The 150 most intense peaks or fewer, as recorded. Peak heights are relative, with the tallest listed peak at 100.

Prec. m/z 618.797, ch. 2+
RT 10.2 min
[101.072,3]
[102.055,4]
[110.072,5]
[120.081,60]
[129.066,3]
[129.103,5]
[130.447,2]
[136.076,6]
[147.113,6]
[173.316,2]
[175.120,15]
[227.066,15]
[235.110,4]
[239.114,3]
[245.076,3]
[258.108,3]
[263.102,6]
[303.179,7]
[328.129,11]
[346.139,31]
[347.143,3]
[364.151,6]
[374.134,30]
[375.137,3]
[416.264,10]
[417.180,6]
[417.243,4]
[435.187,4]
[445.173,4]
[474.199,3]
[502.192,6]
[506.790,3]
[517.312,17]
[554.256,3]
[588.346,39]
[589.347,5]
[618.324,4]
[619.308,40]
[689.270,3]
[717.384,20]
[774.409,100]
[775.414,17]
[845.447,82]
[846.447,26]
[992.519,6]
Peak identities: {"175.12": "y1", "303.18": "y2", "416.26": "y3", "517.31": "y4", "588.35": "y5", "717.38": "y6", "774.41": "y7", "845.45": "y8", "992.52": "y9", "245.08": "b2", "227.07": "b2-H2O", "374.13": "b3-H2O", "445.17": "b4-H2O", "502.19": "b5-H2O", "102.06": "a1", "364.15": "a3", "129.07": "internal-AG", "235.11": "internal-N(+0.98)F-CO", "258.11": "internal-AGE", "263.10": "internal-N(+0.98)F", "101.07": "immonium Q", "120.08": "immonium F", "375.14": "b3-H2O 13C", "589.35": "y5 13C", "775.41": "y7 13C", "846.45": "y8 13C"}
Top candidate: EN(+0.98)FAGEATLQR, 99%
Modifications: deamidation on N2
Molecular formula: C52H81N15O20
Intensity explained: 77%
Bonds covered: 9 of 10
Protein: Apolipoprotein B-100 (APOB, P04114)
Location: 3548-3558
Organism: Homo sapiens
Neutral mass: 1235.579 Da

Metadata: Sample origin: Homo sapiens. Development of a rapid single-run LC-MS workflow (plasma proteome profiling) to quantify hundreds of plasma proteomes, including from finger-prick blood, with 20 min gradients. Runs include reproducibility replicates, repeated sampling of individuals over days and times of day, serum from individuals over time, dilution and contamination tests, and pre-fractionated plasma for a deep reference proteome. Protease: trypsin. The technique used to fragment the peptides was HCD.